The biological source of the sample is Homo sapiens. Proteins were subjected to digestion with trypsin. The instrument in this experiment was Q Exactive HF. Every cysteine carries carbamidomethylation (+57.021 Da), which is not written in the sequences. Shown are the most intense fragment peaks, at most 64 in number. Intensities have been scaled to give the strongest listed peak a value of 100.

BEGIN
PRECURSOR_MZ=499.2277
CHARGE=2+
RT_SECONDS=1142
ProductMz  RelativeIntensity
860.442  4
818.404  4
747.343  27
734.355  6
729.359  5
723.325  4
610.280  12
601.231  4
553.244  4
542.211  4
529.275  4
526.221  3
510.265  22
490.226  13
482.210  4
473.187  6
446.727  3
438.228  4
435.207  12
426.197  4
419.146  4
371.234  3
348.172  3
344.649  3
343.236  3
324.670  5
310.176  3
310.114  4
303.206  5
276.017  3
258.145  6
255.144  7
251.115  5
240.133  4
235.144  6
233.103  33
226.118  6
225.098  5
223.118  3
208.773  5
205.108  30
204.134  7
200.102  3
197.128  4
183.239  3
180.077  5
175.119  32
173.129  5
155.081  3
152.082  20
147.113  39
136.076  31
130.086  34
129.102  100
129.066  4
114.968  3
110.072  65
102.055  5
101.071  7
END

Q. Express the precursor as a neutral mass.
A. The calculation (m/z − 1.00728) × 2 returns 996.441 Da.

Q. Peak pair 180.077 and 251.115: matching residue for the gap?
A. Subtraction gives 71.038, which matches the residue mass of alanine (A) (71.037).

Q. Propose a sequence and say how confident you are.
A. (+42.01)-HAHGDQYK [90%]

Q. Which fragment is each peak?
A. {"imm. Q": 101.071, "imm. H": 110.072, "y(1)-H2O": 129.102, "y(1)-NH3": 130.086, "imm. Y": 136.076, "y(1)": 147.113, "a(1)": 152.082, "b(1)": 180.077, "a(2)": 223.118, "b(2)-H2O": 233.103, "b(2)": 251.115, "int. HGD": 310.114, "y(2)": 310.176, "b(6)++": 344.649, "y(3)": 438.228, "precursor-H2O++": 490.226, "b(5)-H2O": 542.211, "y(5)": 610.280, "y(6)": 747.343}

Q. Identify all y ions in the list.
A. y1, y2, y3, y5 and y6.